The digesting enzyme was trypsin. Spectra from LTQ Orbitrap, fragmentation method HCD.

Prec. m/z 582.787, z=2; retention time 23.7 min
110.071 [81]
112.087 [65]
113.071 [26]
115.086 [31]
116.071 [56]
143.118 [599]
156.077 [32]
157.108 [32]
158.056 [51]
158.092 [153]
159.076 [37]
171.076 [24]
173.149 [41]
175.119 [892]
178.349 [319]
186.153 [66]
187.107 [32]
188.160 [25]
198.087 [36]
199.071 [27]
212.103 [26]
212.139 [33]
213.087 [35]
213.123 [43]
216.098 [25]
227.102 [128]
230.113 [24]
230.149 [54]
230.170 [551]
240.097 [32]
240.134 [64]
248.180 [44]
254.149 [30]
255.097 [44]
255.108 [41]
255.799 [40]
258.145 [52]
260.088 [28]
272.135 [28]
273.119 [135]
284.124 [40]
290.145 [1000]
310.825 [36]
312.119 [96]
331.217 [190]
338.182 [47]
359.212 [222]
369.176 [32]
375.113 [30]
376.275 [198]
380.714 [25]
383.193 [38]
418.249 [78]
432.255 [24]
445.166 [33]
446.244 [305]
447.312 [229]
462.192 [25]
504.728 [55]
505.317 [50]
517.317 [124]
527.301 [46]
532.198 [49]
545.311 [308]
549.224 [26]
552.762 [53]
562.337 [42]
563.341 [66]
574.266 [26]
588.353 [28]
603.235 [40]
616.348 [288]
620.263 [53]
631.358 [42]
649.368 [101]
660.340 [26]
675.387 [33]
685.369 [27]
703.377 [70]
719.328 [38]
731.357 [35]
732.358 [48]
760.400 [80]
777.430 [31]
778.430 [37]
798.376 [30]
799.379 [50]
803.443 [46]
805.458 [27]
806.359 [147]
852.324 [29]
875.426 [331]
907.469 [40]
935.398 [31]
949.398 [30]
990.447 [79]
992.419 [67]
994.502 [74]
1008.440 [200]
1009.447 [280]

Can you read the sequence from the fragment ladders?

Taking the precursor at m/z 582.787 with its charge of 2+, we get a neutral mass of 1163.559 Da.

y ladder, read from the C-terminal end, beginning with water plus a proton (19.018):
y1 175.119: +156.101 = R
y2 290.145: +115.026 = D
y4 462.192: +172.047 = a gap (could be D + G, in either order)
y5 549.224: +87.032 = S
y6 620.263: +71.039 = A
y7 719.328: +99.065 = V
y8 806.359: +87.031 = S
From the last y ion to the whole peptide (MH+): 358.21 = E with the terminal +229.16

b series, read from the N-terminus, beginning at a proton (1.007):
b1 359.212: +358.205 = E with the terminal +229.16
b2 446.244: +87.032 = S
b3 545.311: +99.067 = V
b4 616.348: +71.037 = A
b5 703.377: +87.029 = S
b6 760.400: +57.023 = G
b7 875.426: +115.026 = D
b8 990.447: +115.021 = D
Last b ion to whole peptide (MH+, less water): 156.11 = R

The matched sequence, (tmt)-ESVASGDDR, has a theoretical mass of 1163.562 Da.

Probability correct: 99%
Assignments: 112.087 is imm. R-NH3 | 157.108 is y1-H2O | 158.092 is y1-NH3 | 159.076 is AS internal | 175.119 is y1 | 187.107 is SV internal | 198.087 is ASG-H2O internal | 216.098 is ASG internal | 230.170 is whole tag | 240.134 is SVA-H2O internal | 258.145 is SVA internal | 260.088 is SGD internal | 272.135 is y2-H2O | 273.119 is y2-NH3 | 290.145 is y2 | 331.217 is a1 | 359.212 is b1 | 375.113 is SGDD internal | 418.249 is a2 | 445.166 is y4-NH3 | 446.244 is b2 | 462.192 is y4 | 517.317 is a3 | 527.301 is b3-H2O | 532.198 is y5-NH3 | 545.311 is b3 | 549.224 is y5 | 574.266 is prec-NH3++ | 588.353 is a4 | 603.235 is y6-NH3 | 616.348 is b4 | 620.263 is y6 | 675.387 is a5 | 685.369 is b5-H2O | 703.377 is b5 | 719.328 is y7 | 760.400 is b6 | 806.359 is y8 | 875.426 is b7 | 990.447 is b8